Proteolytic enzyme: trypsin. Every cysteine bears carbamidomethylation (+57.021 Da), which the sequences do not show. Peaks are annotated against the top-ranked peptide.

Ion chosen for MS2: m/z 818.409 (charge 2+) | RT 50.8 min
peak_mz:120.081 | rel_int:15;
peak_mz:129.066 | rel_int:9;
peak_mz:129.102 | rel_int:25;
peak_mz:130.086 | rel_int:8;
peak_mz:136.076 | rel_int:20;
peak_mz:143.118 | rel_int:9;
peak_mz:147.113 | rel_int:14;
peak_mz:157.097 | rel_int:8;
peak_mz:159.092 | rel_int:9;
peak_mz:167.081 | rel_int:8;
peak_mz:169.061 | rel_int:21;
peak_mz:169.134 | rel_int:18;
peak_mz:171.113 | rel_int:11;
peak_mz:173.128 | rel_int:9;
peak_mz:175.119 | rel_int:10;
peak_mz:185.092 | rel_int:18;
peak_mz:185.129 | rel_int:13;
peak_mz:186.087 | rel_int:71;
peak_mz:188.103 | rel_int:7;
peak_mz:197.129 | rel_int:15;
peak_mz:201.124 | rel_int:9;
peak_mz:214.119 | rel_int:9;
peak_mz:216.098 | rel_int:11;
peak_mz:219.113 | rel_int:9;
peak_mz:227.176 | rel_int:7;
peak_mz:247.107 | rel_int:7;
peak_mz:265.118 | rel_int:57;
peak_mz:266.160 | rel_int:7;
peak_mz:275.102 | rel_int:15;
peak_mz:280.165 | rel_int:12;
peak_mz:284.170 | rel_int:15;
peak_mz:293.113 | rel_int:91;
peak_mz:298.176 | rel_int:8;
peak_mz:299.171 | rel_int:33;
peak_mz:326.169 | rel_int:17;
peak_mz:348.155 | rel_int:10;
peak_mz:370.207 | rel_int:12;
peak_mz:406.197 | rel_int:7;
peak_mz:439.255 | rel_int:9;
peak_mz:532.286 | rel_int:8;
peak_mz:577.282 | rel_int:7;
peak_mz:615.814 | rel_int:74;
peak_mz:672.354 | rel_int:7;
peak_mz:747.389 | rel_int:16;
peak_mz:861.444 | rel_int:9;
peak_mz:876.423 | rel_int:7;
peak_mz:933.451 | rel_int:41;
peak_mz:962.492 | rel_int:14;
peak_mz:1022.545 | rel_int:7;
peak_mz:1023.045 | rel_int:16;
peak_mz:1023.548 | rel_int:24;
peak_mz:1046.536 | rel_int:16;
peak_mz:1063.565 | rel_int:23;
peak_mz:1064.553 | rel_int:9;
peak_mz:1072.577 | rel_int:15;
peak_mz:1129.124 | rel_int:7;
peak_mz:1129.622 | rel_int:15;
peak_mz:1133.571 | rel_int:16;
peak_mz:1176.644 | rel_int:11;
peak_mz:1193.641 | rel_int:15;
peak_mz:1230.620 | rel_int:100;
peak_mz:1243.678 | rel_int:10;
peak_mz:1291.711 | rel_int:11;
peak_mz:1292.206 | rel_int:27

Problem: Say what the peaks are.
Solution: y1+ (147.113); y5+ (577.282); y7+ (747.389); y8+ (876.423); y9+ (933.451); y10+ (1046.536); y11+ (1133.571); y12+ (1230.620); y12++ (615.814); y13++ (672.354); b2+ (293.113); b3+ (406.197); y1-H2O+ (129.102); y1-NH3+ (130.086); b2-H2O+ (275.102); a2+ (265.118); int IG-CO (143.118); int PS-CO (157.097); int PS-H2O (167.081); int IG (171.113); int SI-CO (173.128); int PS (185.092); int SI (201.124); int IPS-H2O (280.165); int IPS (298.176); immonium Y (136.076)

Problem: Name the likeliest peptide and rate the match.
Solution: EYIPSIGEGIEEATK 99%

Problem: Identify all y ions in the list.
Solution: y1, y5, y7, y8, y9, y10, y11, y12 and y13.

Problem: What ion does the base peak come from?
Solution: For m/z 1230.620, the assignment is y12+: the last 12 residues (PSIGEGIEEATK), charge 1+.

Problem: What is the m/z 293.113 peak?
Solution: m/z 293.113 is labelled b2+, which refers to the first 2 residues (EY), charge 1+.

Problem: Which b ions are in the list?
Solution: b2 and b3.